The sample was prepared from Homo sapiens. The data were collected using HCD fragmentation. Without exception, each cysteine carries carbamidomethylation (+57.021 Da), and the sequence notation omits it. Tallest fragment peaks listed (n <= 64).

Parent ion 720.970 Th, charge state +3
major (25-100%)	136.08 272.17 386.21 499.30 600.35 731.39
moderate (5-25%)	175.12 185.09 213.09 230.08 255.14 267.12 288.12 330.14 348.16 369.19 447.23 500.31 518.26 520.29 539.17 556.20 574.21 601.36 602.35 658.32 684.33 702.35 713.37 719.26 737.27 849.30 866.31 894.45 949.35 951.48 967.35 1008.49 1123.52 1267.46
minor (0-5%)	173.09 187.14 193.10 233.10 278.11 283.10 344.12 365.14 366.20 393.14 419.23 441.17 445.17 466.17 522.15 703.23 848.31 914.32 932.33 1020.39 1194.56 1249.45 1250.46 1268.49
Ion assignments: 175.12 y_1, 272.17 y_2, 386.21 y_3, 499.30 y_4, 600.35 y_5, 731.39 y_6, 366.20 y_6^2, 894.45 y_7, 951.48 y_8, 1008.49 y_9, 1123.52 y_10, 1194.56 y_11, 574.21 b_5, 737.27 b_6, 866.31 b_7, 1267.46 b_12, 255.14 y_2-NH3, 369.19 y_3-NH3, 713.37 y_6-H2O, 213.09 b_2-H2O, 441.17 b_4-H2O, 556.20 b_5-H2O, 719.26 b_6-H2O, 848.31 b_7-H2O, 849.30 b_7-NH3, 949.35 b_8-H2O, 1020.39 b_9-H2O, 1249.45 b_12-H2O, 173.09 internal-TA, 230.08 internal-ND, 233.10 internal-MT, 278.11 internal-GGY, 288.12 internal-TAD, 344.12 internal-NND, 393.14 internal-NDY, 445.17 internal-TNND, 136.08 imm(Y), 1250.46 b_12-H2O 13C
Rank 1: ETNNDYETADGGYMTLNPR
Estimated confidence: 90%
Modified residues: none
Molecular formula: C89H133N25O36S
Calculated mass: 2159.9066 Da
Bond coverage: 14 of 18
Precursor neutral mass: 2159.888 Da